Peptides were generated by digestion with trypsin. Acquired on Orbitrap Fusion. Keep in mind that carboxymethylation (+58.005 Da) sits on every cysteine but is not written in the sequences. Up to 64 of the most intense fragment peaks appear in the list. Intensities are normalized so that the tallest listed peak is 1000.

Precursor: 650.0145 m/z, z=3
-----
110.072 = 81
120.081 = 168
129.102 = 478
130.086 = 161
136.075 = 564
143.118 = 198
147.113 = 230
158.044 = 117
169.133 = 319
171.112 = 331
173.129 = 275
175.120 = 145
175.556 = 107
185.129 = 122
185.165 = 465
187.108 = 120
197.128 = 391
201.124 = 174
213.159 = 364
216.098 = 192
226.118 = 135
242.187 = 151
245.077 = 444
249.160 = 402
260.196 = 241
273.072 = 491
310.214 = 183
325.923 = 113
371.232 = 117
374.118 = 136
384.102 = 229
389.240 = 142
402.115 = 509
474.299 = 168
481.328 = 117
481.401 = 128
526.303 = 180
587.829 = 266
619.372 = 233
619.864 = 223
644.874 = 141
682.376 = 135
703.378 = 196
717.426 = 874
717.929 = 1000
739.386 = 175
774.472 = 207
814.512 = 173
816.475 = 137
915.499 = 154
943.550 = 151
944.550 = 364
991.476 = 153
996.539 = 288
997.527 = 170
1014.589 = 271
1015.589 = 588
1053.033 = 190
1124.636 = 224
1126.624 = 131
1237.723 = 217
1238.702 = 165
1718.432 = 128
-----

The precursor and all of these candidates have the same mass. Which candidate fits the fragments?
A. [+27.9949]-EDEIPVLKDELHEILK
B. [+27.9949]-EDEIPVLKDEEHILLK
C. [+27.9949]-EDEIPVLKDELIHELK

C

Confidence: 85%
Peak identities:
  110.072 imm H
  129.102 y1-H2O
  130.086 y1-NH3
  147.113 y1
  158.044 b1
  242.187 y2-H2O
  245.077 a2
  260.196 y2
  273.072 b2
  310.214 int(IPV)
  371.232 y3-H2O
  374.118 a3
  384.102 b3-H2O
  389.240 y3
  402.115 b3
  526.303 y4
  619.372 y10^2
  682.376 int(PVLKDE)
  717.426 y12^2
  717.929 y12^2 isotope
  996.539 y8
  1124.636 y9
  1237.723 y10